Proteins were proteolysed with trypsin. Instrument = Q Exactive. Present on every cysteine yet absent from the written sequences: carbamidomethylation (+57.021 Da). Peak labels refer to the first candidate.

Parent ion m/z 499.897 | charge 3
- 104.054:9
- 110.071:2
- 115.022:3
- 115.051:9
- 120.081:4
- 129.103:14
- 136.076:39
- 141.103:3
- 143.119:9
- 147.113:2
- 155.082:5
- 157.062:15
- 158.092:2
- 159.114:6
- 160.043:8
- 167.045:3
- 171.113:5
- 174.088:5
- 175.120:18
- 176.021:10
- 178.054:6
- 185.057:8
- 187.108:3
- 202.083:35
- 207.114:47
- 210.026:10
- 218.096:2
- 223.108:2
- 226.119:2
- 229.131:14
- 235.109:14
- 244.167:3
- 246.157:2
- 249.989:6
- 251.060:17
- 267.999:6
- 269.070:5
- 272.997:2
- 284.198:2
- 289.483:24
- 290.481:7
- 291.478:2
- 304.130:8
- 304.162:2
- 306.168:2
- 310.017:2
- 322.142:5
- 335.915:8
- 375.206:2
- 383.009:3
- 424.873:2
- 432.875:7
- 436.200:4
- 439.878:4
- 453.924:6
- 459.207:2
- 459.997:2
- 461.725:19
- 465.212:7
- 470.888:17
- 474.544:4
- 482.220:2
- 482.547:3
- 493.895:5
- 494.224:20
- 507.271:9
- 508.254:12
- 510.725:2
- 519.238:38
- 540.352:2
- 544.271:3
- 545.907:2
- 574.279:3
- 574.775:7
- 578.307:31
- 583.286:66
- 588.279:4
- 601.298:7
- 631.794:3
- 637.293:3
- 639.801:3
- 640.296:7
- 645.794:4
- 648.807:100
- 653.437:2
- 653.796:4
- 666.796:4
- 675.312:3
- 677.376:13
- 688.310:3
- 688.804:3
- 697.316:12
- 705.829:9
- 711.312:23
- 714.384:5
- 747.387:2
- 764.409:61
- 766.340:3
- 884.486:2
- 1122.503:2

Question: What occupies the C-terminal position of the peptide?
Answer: Residue: arginine (R).

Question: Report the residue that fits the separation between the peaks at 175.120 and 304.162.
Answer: A residue mass of 129.043, that of glutamate (E), matches the observed gap of 129.042.

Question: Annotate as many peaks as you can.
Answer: y1 = 175.120, y2 = 304.162, y3²⁺ = 226.119, y4 = 508.254, y5 = 637.293, y6 = 766.340, y7²⁺ = 461.725, y8²⁺ = 519.238, y9²⁺ = 583.286, y10²⁺ = 648.807, y10³⁺ = 432.875, y11²⁺ = 705.829, y11³⁺ = 470.888, b2 = 202.083, y1-NH3 = 158.092, y8-NH3²⁺ = 510.725, y9-H2O²⁺ = 574.279, y9-NH3²⁺ = 574.775, y10-H2O²⁺ = 639.801, y10-NH3²⁺ = 640.296, y11-NH3²⁺ = 697.316, b2-NH3 = 185.057, a2 = 174.088, precursor-H2O³⁺ = 493.895, precursor-NH3³⁺ = 494.224, imm. M = 104.054, imm. F = 120.081

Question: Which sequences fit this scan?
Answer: SNMKDREEGFER
Confidence in the match: 0.99
Alternative assignments: n/a